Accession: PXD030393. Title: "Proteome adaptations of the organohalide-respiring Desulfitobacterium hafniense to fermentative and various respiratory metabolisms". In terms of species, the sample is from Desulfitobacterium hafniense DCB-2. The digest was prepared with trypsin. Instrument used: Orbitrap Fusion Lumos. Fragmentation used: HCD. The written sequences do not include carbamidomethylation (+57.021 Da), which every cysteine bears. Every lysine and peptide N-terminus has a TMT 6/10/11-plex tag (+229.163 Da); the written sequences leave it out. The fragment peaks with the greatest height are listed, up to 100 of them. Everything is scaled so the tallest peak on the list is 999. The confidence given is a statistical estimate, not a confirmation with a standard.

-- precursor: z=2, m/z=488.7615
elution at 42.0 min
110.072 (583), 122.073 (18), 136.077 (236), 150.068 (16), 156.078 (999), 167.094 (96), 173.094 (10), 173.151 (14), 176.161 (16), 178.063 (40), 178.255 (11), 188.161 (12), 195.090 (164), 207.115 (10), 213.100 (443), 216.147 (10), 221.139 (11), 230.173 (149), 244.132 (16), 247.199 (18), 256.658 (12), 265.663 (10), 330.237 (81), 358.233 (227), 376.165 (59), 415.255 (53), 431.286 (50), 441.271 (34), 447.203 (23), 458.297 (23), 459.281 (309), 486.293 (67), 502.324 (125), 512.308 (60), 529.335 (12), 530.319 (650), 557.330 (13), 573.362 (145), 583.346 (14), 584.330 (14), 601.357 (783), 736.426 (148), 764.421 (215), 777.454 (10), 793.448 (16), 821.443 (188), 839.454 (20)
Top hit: QTAAYGH
Confidence: confident, 99%
Alternatives: -
Molecular formula: C40[13C]4H66N11[15N]O13
Calculated monoisotopic mass: 975.4977 Da
Error: +11.0 ppm
Backbone bonds with an ion: 6 of 6
From protein: S-adenosylmethionine synthase (metK, B8FSB9)
Organism: Desulfitobacterium hafniense
Neutral mass: 975.508 Da
Cleavage: one end was not made by the enzyme
Peak labels: 110.072 -> imm(H), 136.077 -> imm(Y), 156.078 -> y1, 173.094 -> int TA, 195.090 -> y2-H2O, 213.100 -> y2, 230.173 -> cleaved tag, 244.132 -> int TAA, 330.237 -> a1, 358.233 -> b1, 376.165 -> y3, 431.286 -> a2, 441.271 -> b2-H2O, 447.203 -> y4, 459.281 -> b2, 502.324 -> a3, 512.308 -> b3-H2O, 530.319 -> b3, 573.362 -> a4, 583.346 -> b4-H2O, 584.330 -> b4-NH3, 601.357 -> b4, 736.426 -> a5, 764.421 -> b5, 793.448 -> a6, 821.443 -> b6